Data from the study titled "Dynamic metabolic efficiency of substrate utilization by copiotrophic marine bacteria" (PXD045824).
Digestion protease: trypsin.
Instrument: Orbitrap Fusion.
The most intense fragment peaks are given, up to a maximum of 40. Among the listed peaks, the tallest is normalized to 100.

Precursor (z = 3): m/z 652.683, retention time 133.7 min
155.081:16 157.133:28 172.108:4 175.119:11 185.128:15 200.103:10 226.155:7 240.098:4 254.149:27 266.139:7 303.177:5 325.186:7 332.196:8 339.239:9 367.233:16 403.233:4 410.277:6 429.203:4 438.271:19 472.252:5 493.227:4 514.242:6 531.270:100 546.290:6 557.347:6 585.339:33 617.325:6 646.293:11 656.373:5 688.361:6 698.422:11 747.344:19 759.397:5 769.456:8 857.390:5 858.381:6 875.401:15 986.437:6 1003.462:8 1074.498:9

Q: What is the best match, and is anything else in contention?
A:
#1 ALPGVIAFIAQQTDPMQR | 0.99

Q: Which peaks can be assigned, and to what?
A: {"internal-PG": 155.08, "a_2+": 157.13, "internal-AQ-CO": 172.11, "y_1+": 175.12, "b_2+": 185.13, "internal-AQ": 200.10, "internal-PGV": 254.15, "y_4++": 266.14, "y_2+": 303.18, "internal-IAF": 332.20, "internal-LPGV": 367.23, "internal-AFIA": 403.23, "a_5+": 410.28, "y_7-H2O++": 429.20, "b_5+": 438.27, "y_8-H2O++": 493.23, "y_4-NH3+": 514.24, "y_4+": 531.27, "internal-PGVIAF": 585.34, "y_5+": 646.29, "y_6+": 747.34, "b_8+": 769.46, "y_7-H2O+": 857.39, "y_7-NH3+": 858.38, "y_7+": 875.40, "y_8-NH3+": 986.44, "y_8+": 1003.46, "y_9+": 1074.50}
Looks chimeric with: ALGDVTVLAAGASAAAAGEAAAK/3 at m/z 652.68, with y_6+ 546.29, y_7+ 617.33, y_8+ 688.36, y_9+ 759.40